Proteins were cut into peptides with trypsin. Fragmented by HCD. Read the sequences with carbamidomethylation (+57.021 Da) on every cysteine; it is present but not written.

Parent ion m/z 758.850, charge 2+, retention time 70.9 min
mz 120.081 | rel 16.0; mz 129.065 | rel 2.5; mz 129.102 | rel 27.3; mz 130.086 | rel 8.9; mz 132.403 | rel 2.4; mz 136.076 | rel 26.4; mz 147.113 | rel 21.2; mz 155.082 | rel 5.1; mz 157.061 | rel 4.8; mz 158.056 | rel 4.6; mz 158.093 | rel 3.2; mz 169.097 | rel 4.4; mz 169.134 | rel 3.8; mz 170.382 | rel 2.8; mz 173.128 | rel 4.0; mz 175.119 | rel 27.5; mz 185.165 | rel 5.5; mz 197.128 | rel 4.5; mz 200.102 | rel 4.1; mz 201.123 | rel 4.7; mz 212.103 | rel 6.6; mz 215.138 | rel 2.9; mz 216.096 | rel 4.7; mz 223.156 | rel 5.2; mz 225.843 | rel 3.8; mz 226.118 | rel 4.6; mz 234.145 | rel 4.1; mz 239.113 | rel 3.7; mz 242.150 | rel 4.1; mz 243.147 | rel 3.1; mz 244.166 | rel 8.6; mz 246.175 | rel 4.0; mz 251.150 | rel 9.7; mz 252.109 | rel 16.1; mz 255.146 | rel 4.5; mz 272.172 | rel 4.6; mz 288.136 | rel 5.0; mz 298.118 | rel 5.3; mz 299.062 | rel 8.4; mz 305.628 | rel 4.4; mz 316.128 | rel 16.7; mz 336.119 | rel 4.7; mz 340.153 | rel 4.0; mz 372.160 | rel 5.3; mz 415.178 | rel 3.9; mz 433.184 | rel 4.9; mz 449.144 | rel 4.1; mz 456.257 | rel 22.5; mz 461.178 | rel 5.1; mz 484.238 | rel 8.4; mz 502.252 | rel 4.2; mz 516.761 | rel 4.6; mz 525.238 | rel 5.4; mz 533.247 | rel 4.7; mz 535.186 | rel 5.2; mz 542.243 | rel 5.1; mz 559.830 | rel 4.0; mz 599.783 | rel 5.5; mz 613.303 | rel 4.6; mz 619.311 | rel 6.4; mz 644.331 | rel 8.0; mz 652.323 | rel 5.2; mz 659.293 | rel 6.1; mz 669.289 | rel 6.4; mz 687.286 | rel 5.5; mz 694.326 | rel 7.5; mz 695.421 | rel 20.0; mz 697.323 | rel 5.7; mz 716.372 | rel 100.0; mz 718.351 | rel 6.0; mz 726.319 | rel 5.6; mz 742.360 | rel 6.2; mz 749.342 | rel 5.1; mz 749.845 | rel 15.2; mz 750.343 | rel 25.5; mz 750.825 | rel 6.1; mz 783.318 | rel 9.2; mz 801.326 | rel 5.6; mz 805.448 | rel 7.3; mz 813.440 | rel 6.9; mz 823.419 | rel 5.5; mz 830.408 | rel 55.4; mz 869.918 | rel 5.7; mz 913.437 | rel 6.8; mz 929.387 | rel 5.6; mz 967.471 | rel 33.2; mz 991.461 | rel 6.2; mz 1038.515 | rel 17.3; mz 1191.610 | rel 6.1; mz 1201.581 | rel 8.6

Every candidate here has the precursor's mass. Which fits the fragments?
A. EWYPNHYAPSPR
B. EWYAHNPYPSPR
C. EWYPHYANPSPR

Option: B; peptide: EWYAHNPYPSPR. Matched b and y fragment ions: 7 for A, 14 for B and 7 for C.

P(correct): 0.99
Fragment matches: y1 175.119 | y2 272.172 | y4 456.257 | y5 619.311 | y6 716.372 | y7 830.408 | y8 967.471 | y8^2 484.238 | y9 1038.515 | y10 1201.581 | y11^2 694.326 | b2 316.128 | b5 687.286 | b6 801.326 | y1-17 158.093 | y2-17 255.146 | b2-18 298.118 | b3-18 461.178 | b5-18 669.289 | b6-18 783.318 | a2 288.136 | a5 659.293 | parent-18^2 749.845 | parent-17^2 750.343 | internal-NP 212.103 | internal-HN 252.109 | imm(Y) 136.076